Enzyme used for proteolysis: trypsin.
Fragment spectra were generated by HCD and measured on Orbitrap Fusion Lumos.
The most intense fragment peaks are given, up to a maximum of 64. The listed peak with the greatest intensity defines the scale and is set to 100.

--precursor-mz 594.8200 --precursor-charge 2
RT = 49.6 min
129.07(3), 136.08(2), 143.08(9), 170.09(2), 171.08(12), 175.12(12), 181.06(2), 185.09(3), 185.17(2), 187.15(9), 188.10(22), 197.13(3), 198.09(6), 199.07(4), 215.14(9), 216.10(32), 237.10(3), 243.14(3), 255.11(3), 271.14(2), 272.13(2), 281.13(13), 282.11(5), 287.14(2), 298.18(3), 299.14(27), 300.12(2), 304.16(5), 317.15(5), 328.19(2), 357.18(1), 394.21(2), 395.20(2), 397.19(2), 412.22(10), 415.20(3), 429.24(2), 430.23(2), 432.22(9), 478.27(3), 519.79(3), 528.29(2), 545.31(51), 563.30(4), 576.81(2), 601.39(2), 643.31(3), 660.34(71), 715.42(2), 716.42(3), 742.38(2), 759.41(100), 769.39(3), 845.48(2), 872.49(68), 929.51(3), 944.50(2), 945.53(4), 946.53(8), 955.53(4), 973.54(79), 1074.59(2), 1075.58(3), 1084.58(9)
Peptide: NTTLVDLQER
Probability: 99%
Monoisotopic mass: 1187.6146 Da
Mass error: +9.1 ppm
Explained intensity: 82%
Bonds covered: 9 of 9
Precursor neutral mass: 1187.625 Da
Peak assignments: y1 175.12 | y2 304.16 | y3 432.22 | y4 545.31 | y5 660.34 | y6 759.41 | y7 872.49 | y8 973.54 | y9 1074.59 | b2 216.10 | b3 317.15 | b4 430.23 | y2-17 287.14 | y3-17 415.20 | y4-17 528.29 | y5-17 643.31 | y6-17 742.38 | y8-18 955.53 | y8-18^2 478.27 | b2-18 198.09 | b2-17 199.07 | b3-18 299.14 | b3-17 300.12 | b4-18 412.22 | a2 188.10 | TL-28 internal 187.15 | TL-18 internal 197.13 | TL internal 215.14 | LVD internal 328.19 | DLQ internal 357.18 | TLVD internal 429.24